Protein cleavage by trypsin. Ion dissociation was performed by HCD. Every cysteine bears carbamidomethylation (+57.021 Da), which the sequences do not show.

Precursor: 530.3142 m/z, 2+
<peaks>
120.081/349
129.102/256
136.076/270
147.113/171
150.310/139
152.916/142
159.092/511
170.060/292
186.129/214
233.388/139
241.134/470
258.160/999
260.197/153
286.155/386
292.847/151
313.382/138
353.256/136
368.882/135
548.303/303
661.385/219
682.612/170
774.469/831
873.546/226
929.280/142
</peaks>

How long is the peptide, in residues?
Its length is 9 residues.

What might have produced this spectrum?
1. WVLISNSIK, probability 0.99

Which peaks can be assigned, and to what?
y1 147.11 | y2 260.20 | y5 548.30 | y6 661.39 | y7 774.47 | y8 873.55 | b2 286.16 | y1-H2O 129.10 | a2 258.16 | immonium W 159.09

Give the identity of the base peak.
The peak at m/z 258.160 comes from a2, that is, the first 2 residues (WV), charge 1+, minus CO.

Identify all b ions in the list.
b2.

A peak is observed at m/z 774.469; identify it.
The ion y7 accounts for m/z 774.469: the last 7 residues (LISNSIK), charge 1+.